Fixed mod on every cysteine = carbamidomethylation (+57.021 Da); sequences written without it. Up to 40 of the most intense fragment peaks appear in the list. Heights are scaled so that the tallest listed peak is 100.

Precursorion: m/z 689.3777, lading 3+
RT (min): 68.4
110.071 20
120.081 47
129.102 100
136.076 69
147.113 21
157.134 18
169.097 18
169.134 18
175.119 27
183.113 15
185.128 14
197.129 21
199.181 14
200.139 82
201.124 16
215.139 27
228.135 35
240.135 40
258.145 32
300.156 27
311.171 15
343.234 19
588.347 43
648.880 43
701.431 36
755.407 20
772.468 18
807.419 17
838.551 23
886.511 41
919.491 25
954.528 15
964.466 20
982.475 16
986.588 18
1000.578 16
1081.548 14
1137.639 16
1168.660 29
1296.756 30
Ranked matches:
  VSGGLHGVGMSVVNALSVNLR (probable)
Molecular formula: C88H152N28O27S
Calculated mass: 2065.1102 Da
Error: +0.5 ppm
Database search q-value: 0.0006
Taxon: Dehalobacter restrictus
Neutral mass: 2065.111 Da
Residues the ladder does not order: V1-S11, S17-L20
Matched peaks: 110.071 [Imm-H], 169.097 [b2-H2O], 175.119 [y1], 228.135 [GGL internal], 588.347 [y5], 701.431 [y6], 772.468 [y7], 886.511 [y8], 964.466 [b11-H2O], 982.475 [b11], 1081.548 [b12]

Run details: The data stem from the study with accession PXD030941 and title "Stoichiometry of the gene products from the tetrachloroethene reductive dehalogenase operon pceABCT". Organism: Dehalobacter restrictus. The proteins were cleaved with trypsin. Fragmentation: HCD; instrument: Orbitrap Exploris 480.